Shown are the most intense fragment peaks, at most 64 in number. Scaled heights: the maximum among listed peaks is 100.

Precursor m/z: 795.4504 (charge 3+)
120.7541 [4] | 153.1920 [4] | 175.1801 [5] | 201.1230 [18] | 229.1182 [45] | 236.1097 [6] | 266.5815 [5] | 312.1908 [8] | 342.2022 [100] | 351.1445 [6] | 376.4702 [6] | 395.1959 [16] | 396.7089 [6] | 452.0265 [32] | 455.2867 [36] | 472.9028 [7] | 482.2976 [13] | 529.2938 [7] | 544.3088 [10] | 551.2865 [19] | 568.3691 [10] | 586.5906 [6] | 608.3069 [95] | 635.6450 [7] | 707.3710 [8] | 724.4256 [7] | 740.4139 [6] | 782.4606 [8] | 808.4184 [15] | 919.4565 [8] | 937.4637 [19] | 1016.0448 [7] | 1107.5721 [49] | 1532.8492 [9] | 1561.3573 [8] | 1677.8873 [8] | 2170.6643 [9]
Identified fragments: 201.1230 is a(2), 229.1182 is b(2), 312.1908 is internal PLT, 342.2022 is b(3), 395.1959 is y(3), 455.2867 is b(4), 482.2976 is internal PLTLG, 544.3088 is y(6)-64, 551.2865 is y(5), 568.3691 is b(5), 608.3069 is y(6), 707.3710 is y(7), 782.4606 is b(7), 808.4184 is y(8), 919.4565 is y(9)-18, 937.4637 is y(9), 1107.5721 is y(11)
Assignment: DILLLDVAPLTLGIETVGGVM[Oxidation]TK, probability 99%
Formula: C107H186N24O34S; Precursor error: +0.4 ppm; Intensity explained: 76%

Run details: The sample is from Arabidopsis thaliana. Co-immunoprecipitation with anti-YFP beads coupled to shotgun proteomics was used to identify proteins bound to the plastid protein MKIP1 in Arabidopsis lines expressing MKIP1-YFP, with untransformed wild-type (Col-0) plants as controls. Three independent experiments with multiple replicate plants were analysed separately. Soluble leaf proteins immunoprecipitated with anti-YFP µMACS beads; TCA precipitation, microwave trypsin digestion, optional Phoenix cleanup; nanoAcquity C18 90-min gradient, Q Exactive DDA top12 HCD; MaxQuant. Sample conditions: strain: Col-0; extract: anti-YFP co-immunoprecipitate. Proteolytic enzyme: trypsin. Instrument = Q Exactive. Peaks come from MaxQuant's processed lists, in which most multiply charged fragments are given as 1+.